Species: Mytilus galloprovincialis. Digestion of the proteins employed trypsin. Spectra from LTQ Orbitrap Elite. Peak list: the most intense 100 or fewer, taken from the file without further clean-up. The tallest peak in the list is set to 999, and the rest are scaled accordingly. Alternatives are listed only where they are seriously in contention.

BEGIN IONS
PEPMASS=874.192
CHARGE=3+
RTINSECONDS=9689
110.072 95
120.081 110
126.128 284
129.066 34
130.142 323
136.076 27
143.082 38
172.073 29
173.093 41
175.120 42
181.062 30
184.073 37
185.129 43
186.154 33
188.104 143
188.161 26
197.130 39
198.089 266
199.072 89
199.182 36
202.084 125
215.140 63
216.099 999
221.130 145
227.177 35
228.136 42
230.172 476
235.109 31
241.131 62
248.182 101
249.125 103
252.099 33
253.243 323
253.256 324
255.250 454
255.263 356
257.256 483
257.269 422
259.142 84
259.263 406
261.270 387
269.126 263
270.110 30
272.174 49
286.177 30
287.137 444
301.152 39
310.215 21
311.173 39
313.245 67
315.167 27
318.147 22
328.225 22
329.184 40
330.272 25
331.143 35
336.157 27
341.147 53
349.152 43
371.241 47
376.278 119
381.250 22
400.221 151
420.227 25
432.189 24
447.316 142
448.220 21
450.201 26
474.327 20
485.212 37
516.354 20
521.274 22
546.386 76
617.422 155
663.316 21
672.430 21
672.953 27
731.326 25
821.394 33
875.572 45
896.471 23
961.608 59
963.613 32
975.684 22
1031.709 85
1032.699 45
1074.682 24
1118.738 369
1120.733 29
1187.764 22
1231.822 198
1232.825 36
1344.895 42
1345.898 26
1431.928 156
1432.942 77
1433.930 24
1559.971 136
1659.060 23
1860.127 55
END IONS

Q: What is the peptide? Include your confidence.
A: NTALLTFSNVQSLISGK(tmt)AVAK(tmt) (prob. 0.99)

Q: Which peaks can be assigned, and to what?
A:
216.099 → b2
230.172 → tag ion
287.137 → b3
1118.738 → y7
130.142 → reporter ion
126.128 → reporter ion
198.089 → b2-H2O
269.126 → b3-H2O
1231.822 → y8
1431.928 → y10
617.422 → y4
400.221 → b4
221.130 → internal TF-CO
188.104 → a2
447.316 → y2
1559.971 → y11
202.084 → internal SN
376.278 → y1
120.081 → imm(F)
249.125 → internal TF
199.072 → b2-NH3
1031.709 → y6
259.142 → a3
1432.942 → y10 13C
546.386 → y3
215.140 → internal LT
1860.127 → y14
349.152 → internal FSN
185.129 → internal AL
1344.895 → y9
228.136 → internal VQ
173.093 → internal TA
329.184 → internal QSL
301.152 → internal SNV
311.173 → internal QSL-H2O
197.130 → internal LT-H2O
184.073 → internal SN-H2O
1232.825 → y8 13C
199.182 → internal LL-CO
227.177 → internal LL
331.143 → internal FSN-H2O
235.109 → internal FS
270.110 → b3-NH3
286.177 → internal TAL
672.953 → y9(2+)
315.167 → internal VQS
336.157 → internal TFS
1345.898 → y9 13C
450.201 → internal TFSN
1659.060 → y12
328.225 → internal LLT
318.147 → internal TFS-H2O
448.220 → internal FSNV
310.215 → internal LLT-H2O
516.354 → y6(2+)

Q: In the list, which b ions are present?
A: b2, b3 and b4.

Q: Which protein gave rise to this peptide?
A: VWFD domain-containing protein (MGAL_10B092382A, A0A8B6HNF8), residues 1368 to 1388.

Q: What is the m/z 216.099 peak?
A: m/z: 216.099 | Ion: b2 | Description: the first 2 residues (NT), charge 1+

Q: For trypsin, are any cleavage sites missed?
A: 1; cleavage was missed after K17.